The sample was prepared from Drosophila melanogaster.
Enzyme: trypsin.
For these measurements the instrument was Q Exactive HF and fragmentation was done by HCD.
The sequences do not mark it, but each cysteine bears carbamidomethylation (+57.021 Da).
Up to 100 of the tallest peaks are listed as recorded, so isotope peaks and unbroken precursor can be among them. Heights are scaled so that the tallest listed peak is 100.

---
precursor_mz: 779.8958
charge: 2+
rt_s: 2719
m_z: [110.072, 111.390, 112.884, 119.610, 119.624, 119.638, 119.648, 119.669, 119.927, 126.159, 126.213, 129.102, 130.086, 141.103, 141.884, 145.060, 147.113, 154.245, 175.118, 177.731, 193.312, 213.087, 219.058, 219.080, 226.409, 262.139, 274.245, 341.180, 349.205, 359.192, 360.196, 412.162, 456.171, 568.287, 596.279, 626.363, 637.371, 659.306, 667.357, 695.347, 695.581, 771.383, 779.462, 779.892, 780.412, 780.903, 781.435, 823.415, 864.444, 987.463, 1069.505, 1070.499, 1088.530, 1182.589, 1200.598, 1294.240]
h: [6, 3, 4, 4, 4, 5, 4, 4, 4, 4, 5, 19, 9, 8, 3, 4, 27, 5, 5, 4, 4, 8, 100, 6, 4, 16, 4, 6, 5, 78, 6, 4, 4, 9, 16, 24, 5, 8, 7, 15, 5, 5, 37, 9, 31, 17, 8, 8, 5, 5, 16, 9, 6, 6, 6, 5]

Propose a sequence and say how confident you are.
SGLSNHVQYTLPDK
ID confidence: 99%

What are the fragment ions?
110.072 Imm-H; 129.102 y1-H2O; 130.086 y1-NH3; 145.060 b2; 147.113 y1; 213.087 internal PD; 262.139 y2; 341.180 y3-H2O; 359.192 y3; 360.196 y3 M+1; 568.287 a6; 596.279 b6; 695.347 b7; 771.383 precursor-NH3++; 779.892 precursor++; 864.444 y7; 1069.505 b10-H2O; 1182.589 b11-H2O; 1200.598 b11

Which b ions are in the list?
b2, b6, b7 and b11.

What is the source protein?
Uncharacterized protein, isoform A (anon-EST:fe2A9, Q59DP4), residues 403 to 416; number of other genes with the same peptide: 3.

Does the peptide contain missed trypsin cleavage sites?
There are none.